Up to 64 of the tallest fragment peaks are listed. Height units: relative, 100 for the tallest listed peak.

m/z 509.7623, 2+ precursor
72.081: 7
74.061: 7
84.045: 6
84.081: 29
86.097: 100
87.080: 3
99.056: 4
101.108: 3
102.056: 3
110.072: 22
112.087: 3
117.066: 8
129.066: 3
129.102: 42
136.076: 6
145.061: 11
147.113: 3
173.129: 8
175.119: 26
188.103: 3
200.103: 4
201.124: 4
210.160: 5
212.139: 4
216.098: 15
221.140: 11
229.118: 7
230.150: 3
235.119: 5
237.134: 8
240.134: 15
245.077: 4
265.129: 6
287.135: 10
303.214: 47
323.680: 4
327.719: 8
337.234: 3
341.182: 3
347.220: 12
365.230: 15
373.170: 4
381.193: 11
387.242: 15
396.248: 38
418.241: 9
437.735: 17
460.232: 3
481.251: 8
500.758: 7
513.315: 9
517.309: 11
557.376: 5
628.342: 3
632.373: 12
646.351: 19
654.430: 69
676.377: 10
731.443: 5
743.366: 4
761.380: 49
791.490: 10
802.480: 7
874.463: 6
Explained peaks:
86.10 → Imm-L/I
761.38 → y6
303.21 → y2
84.08 → Imm-K-NH3
175.12 → y1
646.35 → y5
437.74 → y7^2+
240.13 → b3-H2O
381.19 → y6^2+
517.31 → y4
145.06 → b2
418.24 → y3
481.25 → y8^2+
173.13 → int. SI-CO
117.07 → a2
72.08 → Imm-V
229.12 → int. ID
500.76 → prec-H2O^2+
84.05 → Imm-E-H2O
874.46 → y7
201.12 → int. SI
373.17 → b4
743.37 → y6-H2O
323.68 → y5^2+
245.08 → int. DE
101.11 → Imm-K
112.09 → Imm-R-NH3
102.06 → Imm-E
230.15 → a3
628.34 → y5-H2O
Candidate: GSIDEVDKR
Match confidence: secure
Not ruled out: -
Calculated monoisotopic mass: 1017.5091 Da
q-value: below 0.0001

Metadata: The study covers Homo sapiens and Mus musculus. Digestion of the proteins employed trypsin. The spectra were recorded on Q Exactive.